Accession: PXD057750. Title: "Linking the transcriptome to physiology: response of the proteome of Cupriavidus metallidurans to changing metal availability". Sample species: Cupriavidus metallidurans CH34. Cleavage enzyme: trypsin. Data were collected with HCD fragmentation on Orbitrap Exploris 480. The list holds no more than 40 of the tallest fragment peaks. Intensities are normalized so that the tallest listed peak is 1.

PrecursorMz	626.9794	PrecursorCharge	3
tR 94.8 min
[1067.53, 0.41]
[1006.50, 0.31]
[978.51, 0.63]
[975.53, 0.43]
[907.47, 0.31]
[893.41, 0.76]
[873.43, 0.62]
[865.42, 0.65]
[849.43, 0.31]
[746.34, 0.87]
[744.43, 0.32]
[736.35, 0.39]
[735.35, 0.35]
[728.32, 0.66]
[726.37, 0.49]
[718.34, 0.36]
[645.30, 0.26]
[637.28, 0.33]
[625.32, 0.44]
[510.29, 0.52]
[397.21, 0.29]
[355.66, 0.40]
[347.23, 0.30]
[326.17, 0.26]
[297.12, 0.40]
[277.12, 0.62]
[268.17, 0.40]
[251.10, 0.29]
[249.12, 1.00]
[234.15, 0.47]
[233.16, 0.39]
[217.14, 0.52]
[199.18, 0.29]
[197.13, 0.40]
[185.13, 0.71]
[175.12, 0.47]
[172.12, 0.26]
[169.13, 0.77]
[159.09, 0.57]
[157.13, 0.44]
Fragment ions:
234.15: y2
347.23: y3
510.29: y4
625.32: y5
645.30: b7
726.37: y6
728.32: b8-H2O
746.34: b8
865.42: a9
873.43: y7
893.41: b9
1006.50: b10
ID: RADGSGTTFIFTN(+0.98)YLSK
Estimated probability: 99%
Modifications: deamidation on N13
Chemical formula: C84H127N21O28
Theoretical neutral mass: 1877.9159 Da
Precursor mass error: +0.2 ppm
Intensity explained: 34%
Bonds covered: 9 of 16
From protein: Phosphate-binding protein PstS (pstS, Q1LLB2)
Residues: 156-172